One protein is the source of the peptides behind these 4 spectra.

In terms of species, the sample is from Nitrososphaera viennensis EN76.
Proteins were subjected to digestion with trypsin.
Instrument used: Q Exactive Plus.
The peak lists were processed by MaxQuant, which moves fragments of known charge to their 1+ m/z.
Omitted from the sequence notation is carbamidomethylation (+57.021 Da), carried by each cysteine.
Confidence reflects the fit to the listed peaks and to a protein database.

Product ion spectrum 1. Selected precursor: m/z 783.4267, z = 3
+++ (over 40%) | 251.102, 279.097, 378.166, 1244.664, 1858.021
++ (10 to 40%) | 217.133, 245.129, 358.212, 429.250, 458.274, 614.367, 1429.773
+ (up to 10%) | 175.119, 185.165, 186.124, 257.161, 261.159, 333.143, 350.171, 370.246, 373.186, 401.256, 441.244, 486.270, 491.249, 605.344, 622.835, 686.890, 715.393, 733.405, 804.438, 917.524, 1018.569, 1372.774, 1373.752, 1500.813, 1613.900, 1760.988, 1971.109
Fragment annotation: 175.119 is y1+ +R, 458.274 is y4+ +PSV, 605.344 is y5+ +F, 733.405 is y6+ +Q, 804.438 is y7+ +A, 917.524 is y8+ +L, 1018.569 is y9+ +T, 1244.664 is y11+ +PE, 622.835 is y11++, 1372.774 is y12+ +K, 686.890 is y12++, 1429.773 is y13+ +G, 715.393 is y13++, 1500.813 is y14+ +A, 1613.900 is y15+ +L, 1760.988 is y16+ +F, 1858.021 is y17+ +P, 1971.109 is y18+ +I, 279.097 is b2+ +DY, 378.166 is b3+ +V, 491.249 is b4+ +I, 257.161 is y2-NH3+, 441.244 is y4-NH3+, 251.102 is a2+, 350.171 is a3+, 186.124 is internal-GK, 217.133 is internal-PF-CO, 245.129 is internal-PF, 261.159 is internal-FL, 358.212 is internal-IPF, 370.246 is internal-LAGK, 373.186 is internal-QFP, 429.250 is internal-PFLA, 486.270 is internal-PFLAG, 614.367 is internal-PFLAGK
What it could be:
1. DYVIPFLAGKPETLAQFPSVR [99%]

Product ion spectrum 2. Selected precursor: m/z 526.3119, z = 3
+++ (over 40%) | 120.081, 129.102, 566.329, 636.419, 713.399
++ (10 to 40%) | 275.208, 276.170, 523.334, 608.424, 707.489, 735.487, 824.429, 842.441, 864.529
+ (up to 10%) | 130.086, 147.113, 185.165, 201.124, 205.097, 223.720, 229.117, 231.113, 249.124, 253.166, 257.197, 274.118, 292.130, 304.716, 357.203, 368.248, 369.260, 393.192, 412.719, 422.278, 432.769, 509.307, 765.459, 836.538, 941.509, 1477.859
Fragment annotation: 147.113 is y1+ +K, 275.208 is y2+ +K, 422.278 is y3+ +F, 509.307 is y4+ +S, 566.329 is y5+ +G, 713.399 is y6+ +F, 357.203 is y6++, 842.441 is y7+ +E, 941.509 is y8+ +V, 1477.859 is y13+, 369.260 is b3+ +VLR, 523.334 is b5+ +PG, 636.419 is b6+ +I, 735.487 is b7+ +V, 368.248 is b7++, 864.529 is b8+ +E, 432.769 is b8++, 129.102 is y1-H2O+, 130.086 is y1-NH3+, 257.197 is y2-H2O+, 824.429 is y7-H2O+, 412.719 is y7-H2O++, 253.166 is b5-H2O++, 185.165 is a2+, 608.424 is a6+, 707.489 is a7+, 836.538 is a8+, 201.124 is internal-VE-CO, 205.097 is internal-FG, 229.117 is internal-VE, 274.118 is internal-FGS-H2O, 276.170 is internal-FK, 292.130 is internal-FGS, 120.081 is imm F
What it could be:
1. VLRPGIVEFGSFKK [99%]

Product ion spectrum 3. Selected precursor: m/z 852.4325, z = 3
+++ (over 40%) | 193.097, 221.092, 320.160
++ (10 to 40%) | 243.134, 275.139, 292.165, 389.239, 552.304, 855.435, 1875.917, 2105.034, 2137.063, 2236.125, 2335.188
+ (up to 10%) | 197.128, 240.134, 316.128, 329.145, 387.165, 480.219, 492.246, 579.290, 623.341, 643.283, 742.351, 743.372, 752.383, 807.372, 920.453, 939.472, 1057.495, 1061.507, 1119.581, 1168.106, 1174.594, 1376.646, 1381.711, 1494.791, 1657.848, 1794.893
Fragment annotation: 389.239 is y3+ +KEI, 552.304 is y4+ +Y, 623.341 is y5+ +A, 752.383 is y6+ +E, 1381.711 is y11+, 1494.791 is y12+ +I, 1657.848 is y13+ +Y, 1794.893 is y14+ +H, 2137.063 is y17+ +DNL, 2236.125 is y18+ +V, 2335.188 is y19+ +V, 1168.106 is y19++, 221.092 is b2+ +GY, 320.160 is b3+ +V, 1061.507 is b9+, 1174.594 is b10+ +I, 1376.646 is b12+ +SD, 243.134 is y2-H2O+, 920.453 is y7-H2O+, 743.372 is b7-H2O+, 579.290 is b10-NH3++, 193.097 is a2+, 292.165 is a3+, 316.128 is internal-WE, 329.145 is internal-VDN, 387.165 is internal-WEA, 480.219 is internal-DNLH, 492.246 is internal-EAYK
What it could be:
1. GYVVDNLHYISDKIWEAYKEI [99%]

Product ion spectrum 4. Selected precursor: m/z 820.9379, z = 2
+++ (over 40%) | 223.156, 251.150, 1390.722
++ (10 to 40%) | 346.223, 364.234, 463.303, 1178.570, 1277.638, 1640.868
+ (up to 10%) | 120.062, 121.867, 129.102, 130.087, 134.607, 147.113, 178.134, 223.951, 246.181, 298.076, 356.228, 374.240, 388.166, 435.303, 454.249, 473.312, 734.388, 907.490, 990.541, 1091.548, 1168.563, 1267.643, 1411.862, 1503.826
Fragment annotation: 147.113 is y1+ +K, 246.181 is y2+ +V, 374.240 is y3+ +Q, 473.312 is y4+ +V, 734.388 is y6+ +TC, 1091.548 is y9+ +DEI, 1178.570 is y10+ +S, 1277.638 is y11+ +V, 1390.722 is y12+ +L, 1503.826 is y13+ +L, 251.150 is b2+ +HL, 364.234 is b3+ +L, 463.303 is b4+ +V, 907.490 is b8+, 454.249 is b8++, 1168.563 is b10+ +TC, 1267.643 is b11+ +V, 129.102 is y1-H2O+, 130.087 is y1-NH3+, 356.228 is y3-H2O+, 346.223 is b3-H2O+, 223.156 is a2+, 1640.868 is prec+, 388.166 is internal-CVQ
What it could be:
1. HLLVSDEITCVQVK [99%]

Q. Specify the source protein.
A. PUA domain containing protein (NVIE_005300, A0A060HMC6).

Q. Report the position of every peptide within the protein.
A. HLLVSDEITCVQVK (26-39), DYVIPFLAGKPETLAQFPSVR (40-60), VLRPGIVEFGSFKK (75-88), GYVVDNLHYISDKIWEAYKEI (121-141).

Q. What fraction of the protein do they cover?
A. 70/141 residues (50%).